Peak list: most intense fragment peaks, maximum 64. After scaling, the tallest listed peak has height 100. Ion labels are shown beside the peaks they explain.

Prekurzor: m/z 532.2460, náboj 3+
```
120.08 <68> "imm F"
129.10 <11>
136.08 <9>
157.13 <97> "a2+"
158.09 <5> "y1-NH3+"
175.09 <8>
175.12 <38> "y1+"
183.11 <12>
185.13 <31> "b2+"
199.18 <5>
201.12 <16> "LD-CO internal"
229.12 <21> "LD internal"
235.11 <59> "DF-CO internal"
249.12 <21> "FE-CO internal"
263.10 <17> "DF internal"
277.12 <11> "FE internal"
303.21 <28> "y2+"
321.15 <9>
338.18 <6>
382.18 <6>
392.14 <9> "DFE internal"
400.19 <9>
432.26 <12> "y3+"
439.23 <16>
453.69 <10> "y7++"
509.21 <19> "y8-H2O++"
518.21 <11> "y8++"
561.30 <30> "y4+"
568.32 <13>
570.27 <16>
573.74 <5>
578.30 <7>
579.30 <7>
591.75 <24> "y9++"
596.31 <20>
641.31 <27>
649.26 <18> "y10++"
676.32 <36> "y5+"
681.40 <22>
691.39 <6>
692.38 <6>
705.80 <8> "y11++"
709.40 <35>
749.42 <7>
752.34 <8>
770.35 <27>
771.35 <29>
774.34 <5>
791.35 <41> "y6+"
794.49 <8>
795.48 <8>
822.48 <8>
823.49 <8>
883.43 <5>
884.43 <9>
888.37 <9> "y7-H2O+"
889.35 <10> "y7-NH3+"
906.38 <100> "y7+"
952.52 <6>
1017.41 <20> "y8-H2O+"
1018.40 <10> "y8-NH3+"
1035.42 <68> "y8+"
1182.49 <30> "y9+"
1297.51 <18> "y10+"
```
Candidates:
1) AILDFEDDDEEKR, almost certain
Theoretical neutral mass: 1593.7158 Da | Mass error: +0.2 ppm | Share of listed intensity explained: 70% | Neutral mass: 1593.716 Da | Residues the ladder does not order: A1-I2
Probably co-isolated: ENRPVLIEAMTYR/3 at m/z 531.28, with y2+ 338.18, b3+ 400.19, y3+ 439.23, y4+ 570.27, b5+ 596.31, y5+ 641.31, b6+ 709.40, y6+ 770.35, b7+ 822.48, y7+ 883.43

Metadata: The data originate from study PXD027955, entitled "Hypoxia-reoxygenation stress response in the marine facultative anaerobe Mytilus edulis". In terms of species, the sample is from Mytilus edulis. The protein sample was treated with trypsin for digestion. Data were collected on Q Exactive.